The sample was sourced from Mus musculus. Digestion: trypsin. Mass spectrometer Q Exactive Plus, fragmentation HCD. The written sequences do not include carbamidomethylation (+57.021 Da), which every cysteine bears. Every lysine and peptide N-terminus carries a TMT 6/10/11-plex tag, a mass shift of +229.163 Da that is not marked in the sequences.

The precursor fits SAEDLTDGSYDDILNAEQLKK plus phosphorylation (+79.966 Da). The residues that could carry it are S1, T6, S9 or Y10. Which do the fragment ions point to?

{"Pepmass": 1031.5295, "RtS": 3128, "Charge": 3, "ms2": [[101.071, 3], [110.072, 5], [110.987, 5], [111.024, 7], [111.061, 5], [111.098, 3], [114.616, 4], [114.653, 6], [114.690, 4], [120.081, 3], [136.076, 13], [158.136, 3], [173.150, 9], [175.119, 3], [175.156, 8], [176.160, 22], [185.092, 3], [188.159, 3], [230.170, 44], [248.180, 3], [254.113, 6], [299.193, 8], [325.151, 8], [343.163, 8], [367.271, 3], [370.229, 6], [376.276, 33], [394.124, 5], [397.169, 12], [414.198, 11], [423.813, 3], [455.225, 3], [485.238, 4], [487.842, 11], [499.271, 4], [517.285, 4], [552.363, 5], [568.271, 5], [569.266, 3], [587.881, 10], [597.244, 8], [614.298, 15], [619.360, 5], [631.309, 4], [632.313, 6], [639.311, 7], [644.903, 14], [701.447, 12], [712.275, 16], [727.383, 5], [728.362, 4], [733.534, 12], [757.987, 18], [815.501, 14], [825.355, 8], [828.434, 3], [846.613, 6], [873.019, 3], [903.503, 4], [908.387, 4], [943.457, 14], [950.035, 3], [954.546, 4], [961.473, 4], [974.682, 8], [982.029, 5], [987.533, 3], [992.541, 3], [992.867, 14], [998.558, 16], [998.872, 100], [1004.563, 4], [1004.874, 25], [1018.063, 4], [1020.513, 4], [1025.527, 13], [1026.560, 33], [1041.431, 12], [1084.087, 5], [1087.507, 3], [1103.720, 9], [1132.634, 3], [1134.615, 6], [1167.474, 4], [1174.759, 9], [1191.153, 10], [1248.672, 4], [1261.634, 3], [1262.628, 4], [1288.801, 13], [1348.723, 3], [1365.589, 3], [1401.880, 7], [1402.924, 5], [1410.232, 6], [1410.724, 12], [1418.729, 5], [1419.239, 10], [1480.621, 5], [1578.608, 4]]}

Looking at b1 at 397.169, b4 at 712.275 and y17++ at 1191.153, the match is with S1, not with T6. Fits S1, not S9: b1 at 397.169, b4 at 712.275 and b7 at 1041.431. The assignment to S1 agrees with b1 at 397.169, b4 at 712.275 and b7 at 1041.431, while the assignment to Y10 does not. The peptide is S(ph)AEDLTDGSYDDILNAEQLKK, with the modification on S1.

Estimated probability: 99%
Assignments: {"101.071": "immonium Q", "136.076": "immonium Y", "230.170": "whole tag", "367.271": "y2++", "370.229": "b2-H3PO4", "376.276": "y1", "394.124": "internal YDD", "397.169": "b1", "423.813": "y3++", "487.842": "y4++", "499.271": "b3-H3PO4", "552.363": "y5++", "587.881": "y6++", "597.244": "b3", "614.298": "b4-H3PO4", "644.903": "y7++", "701.447": "y8++", "712.275": "b4", "727.383": "b5-H3PO4", "733.534": "y2", "757.987": "y9++", "815.501": "y10++", "825.355": "b5", "828.434": "b6-H3PO4", "846.613": "y3", "873.019": "y11++", "943.457": "b7-H3PO4", "954.546": "y12++", "974.682": "y4", "998.872": "prec-H3PO4+++", "1018.063": "y14-NH3++", "1025.527": "prec-H2O+++", "1041.431": "b7", "1084.087": "y15++", "1087.507": "b9-H3PO4", "1103.720": "y5", "1134.615": "y16++", "1167.474": "b9-H2O", "1174.759": "y6", "1191.153": "y17++", "1248.672": "y18++", "1288.801": "y7", "1365.589": "b11-H3PO4", "1401.880": "y8", "1480.621": "b12-H3PO4", "1578.608": "b12"}